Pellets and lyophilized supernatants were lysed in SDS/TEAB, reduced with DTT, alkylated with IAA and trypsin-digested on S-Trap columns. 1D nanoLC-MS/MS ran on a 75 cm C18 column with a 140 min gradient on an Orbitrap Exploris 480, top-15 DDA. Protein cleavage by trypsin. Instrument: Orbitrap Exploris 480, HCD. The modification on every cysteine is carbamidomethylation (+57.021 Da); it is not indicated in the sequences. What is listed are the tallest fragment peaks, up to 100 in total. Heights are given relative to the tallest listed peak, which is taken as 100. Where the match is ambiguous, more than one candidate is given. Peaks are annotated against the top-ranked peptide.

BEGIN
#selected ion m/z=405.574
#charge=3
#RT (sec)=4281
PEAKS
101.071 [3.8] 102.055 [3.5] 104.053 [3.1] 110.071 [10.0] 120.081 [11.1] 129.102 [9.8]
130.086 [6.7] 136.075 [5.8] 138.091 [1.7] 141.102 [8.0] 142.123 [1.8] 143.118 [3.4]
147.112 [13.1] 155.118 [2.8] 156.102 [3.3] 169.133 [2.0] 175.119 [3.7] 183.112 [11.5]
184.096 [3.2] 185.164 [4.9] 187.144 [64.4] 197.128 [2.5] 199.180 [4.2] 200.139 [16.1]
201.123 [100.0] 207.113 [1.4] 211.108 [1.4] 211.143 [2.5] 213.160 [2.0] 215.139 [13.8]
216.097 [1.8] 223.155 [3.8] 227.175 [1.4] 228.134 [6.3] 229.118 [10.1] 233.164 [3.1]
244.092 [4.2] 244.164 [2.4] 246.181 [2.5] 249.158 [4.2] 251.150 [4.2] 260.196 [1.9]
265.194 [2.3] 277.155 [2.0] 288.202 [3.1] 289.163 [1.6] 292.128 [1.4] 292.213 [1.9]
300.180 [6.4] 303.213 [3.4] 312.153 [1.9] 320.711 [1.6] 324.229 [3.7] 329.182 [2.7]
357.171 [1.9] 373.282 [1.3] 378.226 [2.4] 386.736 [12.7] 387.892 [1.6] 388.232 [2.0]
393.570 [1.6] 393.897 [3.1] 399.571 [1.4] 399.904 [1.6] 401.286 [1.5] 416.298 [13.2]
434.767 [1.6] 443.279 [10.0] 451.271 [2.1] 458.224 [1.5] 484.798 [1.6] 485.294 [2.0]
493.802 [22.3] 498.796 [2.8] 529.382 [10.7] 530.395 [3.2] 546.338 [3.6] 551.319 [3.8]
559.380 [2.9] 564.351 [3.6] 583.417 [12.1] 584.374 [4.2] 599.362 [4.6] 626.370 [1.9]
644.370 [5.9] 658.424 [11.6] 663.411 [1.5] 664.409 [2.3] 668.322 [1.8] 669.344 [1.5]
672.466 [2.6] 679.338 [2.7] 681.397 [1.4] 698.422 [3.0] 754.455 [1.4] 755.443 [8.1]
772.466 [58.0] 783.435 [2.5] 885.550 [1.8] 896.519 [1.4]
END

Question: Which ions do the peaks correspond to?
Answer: Imm-E at 102.055, y(1)-H2O at 129.102, y(1)-NH3 at 130.086, y(1) at 147.112, LT-CO internal at 187.144, LT-H2O internal at 197.128, IL-CO internal at 199.180, y(3)-NH3++ at 200.139, a(2) at 201.123, b(2)-H2O at 211.108, LT internal at 215.139, NE-CO internal at 216.097, IL internal at 227.175, IN internal at 228.134, b(2) at 229.118, NE internal at 244.092, y(4)++ at 265.194, y(2) at 303.213, b(3)-H2O at 312.153, y(5)-H2O++ at 320.711, TIN internal at 329.182, y(6)-NH3++ at 378.226, y(6)++ at 386.736, p-H2O+++ at 399.571, p-H2O+++ isotope at 399.904, y(3) at 416.298, y(7)-NH3++ at 434.767, y(7)++ at 443.279, TINE internal at 458.224, y(8)-H2O++ at 484.798, y(8)-NH3++ at 485.294, y(8)++ at 493.802, y(4) at 529.382, y(5) at 658.424, b(6)-H2O at 668.322, y(6)-H2O at 754.455, y(6)-NH3 at 755.443, y(6) at 772.466, y(7) at 885.550

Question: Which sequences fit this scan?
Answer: {"DLTINEILRK": "99%"}

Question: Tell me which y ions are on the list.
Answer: y1, y2, y3, y4, y5, y6, y7 and y8.

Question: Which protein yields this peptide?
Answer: TonB-dependent receptor (DWW10_08275, A0A412YDM6, Bacteroides intestinalis), residues 89 to 98 (shared; other genes: 7).